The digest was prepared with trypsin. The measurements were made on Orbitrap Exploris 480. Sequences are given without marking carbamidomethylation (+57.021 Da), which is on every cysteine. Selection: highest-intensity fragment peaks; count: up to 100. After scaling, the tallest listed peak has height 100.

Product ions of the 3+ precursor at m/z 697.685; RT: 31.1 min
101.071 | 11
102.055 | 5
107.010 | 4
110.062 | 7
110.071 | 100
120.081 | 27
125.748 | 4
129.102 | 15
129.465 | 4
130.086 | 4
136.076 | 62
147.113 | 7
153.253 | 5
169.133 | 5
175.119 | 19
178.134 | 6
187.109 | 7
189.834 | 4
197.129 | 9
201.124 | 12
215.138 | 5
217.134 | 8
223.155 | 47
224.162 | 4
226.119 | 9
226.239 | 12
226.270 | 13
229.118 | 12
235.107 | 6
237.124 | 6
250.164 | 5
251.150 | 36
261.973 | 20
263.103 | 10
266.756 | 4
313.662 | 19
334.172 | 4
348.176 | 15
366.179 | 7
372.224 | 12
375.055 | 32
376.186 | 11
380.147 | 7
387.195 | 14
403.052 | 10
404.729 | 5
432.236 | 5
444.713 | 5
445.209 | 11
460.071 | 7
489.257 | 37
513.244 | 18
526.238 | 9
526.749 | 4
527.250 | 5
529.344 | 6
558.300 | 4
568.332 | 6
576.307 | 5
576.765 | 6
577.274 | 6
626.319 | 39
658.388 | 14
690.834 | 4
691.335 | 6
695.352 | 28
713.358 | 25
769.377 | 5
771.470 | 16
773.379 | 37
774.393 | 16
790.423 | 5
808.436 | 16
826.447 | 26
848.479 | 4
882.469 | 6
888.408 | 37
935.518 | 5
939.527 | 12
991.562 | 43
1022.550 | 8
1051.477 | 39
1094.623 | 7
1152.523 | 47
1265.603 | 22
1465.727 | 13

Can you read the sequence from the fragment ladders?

Since the precursor at m/z 697.685 has charge 3+, its neutral mass is 2090.033 Da.

y ladder (C-terminus first), start = water + proton (19.018):
y1 175.119: +156.101 = R
y3 432.236: +257.117 = a gap that may be A + W, or E + Q (this step gives no order)
y4 489.257: +57.021 = G
y6 773.379: +284.122 = a gap that may be F + H (this step gives no order)
y7 888.408: +115.029 = D
y8 1051.477: +163.069 = Y
y9 1152.523: +101.046 = T
y10 1265.603: +113.080 = L/I
The gap from the last y ion to the whole peptide (MH+) is 825.44, which corresponds to a gap that this step does not resolve

b ladder, starting at 1.007 for a proton, read from the N-terminus:
b2 251.150: +250.143 = a gap that may be H + L/I (this step gives no order)
b3 366.179: +115.029 = D
b4 513.244: +147.065 = F
b5 626.319: +113.075 = L/I
b6 713.358: +87.039 = S
b7 826.447: +113.089 = L/I
b8 939.527: +113.080 = L/I
b(n) 1465.727: +526.200 = a gap that this step does not resolve

b 1465.727 plus y 773.379 differs from the neutral mass plus two protons by 147.06 = F
b 1465.727 plus y 489.257 differs from the neutral mass plus two protons by 137.06 = H

That gives [gap 250.143]DFLSLLTYDFHG[gap 257.117]R; these steps do not settle the rest. Each L may be isoleucine.

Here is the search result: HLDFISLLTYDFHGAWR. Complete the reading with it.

The gap of 250.143 is HL, calculated 250.143.
The gap of 257.117 is AW, calculated 257.116.
Its calculated mass is 2090.037 Da, and the precursor gives 2090.033.

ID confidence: confident
Labelled peaks: 110.071 is immonium H, 120.081 is immonium F, 136.076 is immonium Y, 175.119 is y1, 197.129 is int(LT-H2O), 201.124 is int(IS), 215.138 is int(LT), 223.155 is a2, 229.118 is int(LD), 235.107 is int(DF-CO), 251.150 is b2, 263.103 is int(DF), 313.662 is y5^2+, 348.176 is b6-H2O^2+, 366.179 is b3, 376.186 is int(LDF), 380.147 is int(TYD), 387.195 is y6^2+, 432.236 is y3, 444.713 is y7^2+, 489.257 is y4, 513.244 is b4, 526.238 is y8^2+, 576.765 is y9^2+, 626.319 is b5, 695.352 is b6-H2O, 713.358 is b6, 773.379 is y6, 808.436 is b7-H2O, 826.447 is b7, 888.408 is y7, 939.527 is b8, 1051.477 is y8, 1152.523 is y9, 1265.603 is y10, 1465.727 is b12